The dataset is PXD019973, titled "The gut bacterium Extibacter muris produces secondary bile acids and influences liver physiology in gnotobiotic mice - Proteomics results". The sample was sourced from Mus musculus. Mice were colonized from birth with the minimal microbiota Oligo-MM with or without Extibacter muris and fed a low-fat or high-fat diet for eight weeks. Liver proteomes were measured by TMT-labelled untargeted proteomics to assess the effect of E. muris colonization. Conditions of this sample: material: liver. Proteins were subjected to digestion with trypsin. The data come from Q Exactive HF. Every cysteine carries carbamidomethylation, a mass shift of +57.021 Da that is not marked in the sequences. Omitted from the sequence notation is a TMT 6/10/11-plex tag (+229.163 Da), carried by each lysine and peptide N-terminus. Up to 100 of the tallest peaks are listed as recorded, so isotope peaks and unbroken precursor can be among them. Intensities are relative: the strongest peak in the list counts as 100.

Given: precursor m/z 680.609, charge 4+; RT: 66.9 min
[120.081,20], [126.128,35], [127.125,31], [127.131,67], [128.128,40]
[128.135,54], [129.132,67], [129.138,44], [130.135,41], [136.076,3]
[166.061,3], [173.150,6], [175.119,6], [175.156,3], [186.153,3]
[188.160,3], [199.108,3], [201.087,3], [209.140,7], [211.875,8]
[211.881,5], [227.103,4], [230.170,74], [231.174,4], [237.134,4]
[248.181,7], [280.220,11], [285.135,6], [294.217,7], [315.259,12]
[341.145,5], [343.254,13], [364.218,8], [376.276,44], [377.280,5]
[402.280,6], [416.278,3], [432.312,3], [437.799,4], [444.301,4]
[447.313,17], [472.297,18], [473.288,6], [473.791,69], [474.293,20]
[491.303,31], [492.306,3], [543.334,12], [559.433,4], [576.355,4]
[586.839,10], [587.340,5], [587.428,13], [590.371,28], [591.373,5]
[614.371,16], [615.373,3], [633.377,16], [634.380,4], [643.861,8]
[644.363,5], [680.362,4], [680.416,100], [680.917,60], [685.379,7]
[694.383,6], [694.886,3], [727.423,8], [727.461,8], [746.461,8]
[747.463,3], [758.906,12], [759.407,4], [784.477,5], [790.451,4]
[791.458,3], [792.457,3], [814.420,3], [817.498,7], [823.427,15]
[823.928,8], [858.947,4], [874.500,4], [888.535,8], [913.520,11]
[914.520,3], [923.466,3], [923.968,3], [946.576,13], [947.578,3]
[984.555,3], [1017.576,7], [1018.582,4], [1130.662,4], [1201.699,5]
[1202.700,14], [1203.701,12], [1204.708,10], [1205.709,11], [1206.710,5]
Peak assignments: 120.081 = imm(F); 126.128 = tag reporter; 127.125 = tag reporter; 127.131 = tag reporter; 128.128 = tag reporter; 128.135 = tag reporter; 129.132 = tag reporter; 129.138 = tag reporter; 130.135 = tag reporter; 199.108 = int PE-CO; 201.087 = int EA; 209.140 = int HV-CO; 227.103 = int PE; 230.170 = whole tag; 231.174 = whole tag 13C; 237.134 = int HV; 285.135 = int FH; 294.217 = b1++; 341.145 = int PEN; 364.218 = y4++; 376.276 = y1; 377.280 = y1 13C; 416.278 = b3++; 473.288 = y2-H2O; 473.791 = b4++; 474.293 = b4++ 13C; 491.303 = y2; 492.306 = y2 13C; 559.433 = a1; 586.839 = b6++; 587.340 = b6++ 13C; 587.428 = b1; 590.371 = y3; 591.373 = y3 13C; 643.861 = b7++; 644.363 = b7++ 13C; 685.379 = b8-H2O++; 694.383 = b8++; 694.886 = b8++ 13C; 727.423 = y4; 758.906 = b9++; 759.407 = b9++ 13C; 814.420 = b10-H2O++; 823.427 = b10++; 823.928 = b10++ 13C; 858.947 = b11++; 874.500 = y5; 923.466 = b12++; 923.968 = b12++ 13C; 946.576 = b4; 947.578 = b4 13C
Call: KPFDPENTEEAEFHVDK
Confidence in the match: 0.99
PTMs: only the fixed ones
Monoisotopic mass: 2718.4109 Da
Protein: Alpha-1-antitrypsin 1-2 (Serpina1b, P22599)
Protein's organism: Mus musculus
Probable second peptide in the scan: LEAALGEAK, 2+, precursor 680.42. Ions: 447.313 = y2; 472.297 = b2; 543.334 = b3; 576.355 = y3; 614.371 = b4; 633.377 = y4; 746.461 = y5; 784.477 = b6; 817.498 = y6; 888.535 = y7; 913.520 = b7; 984.555 = b8; 1017.576 = y8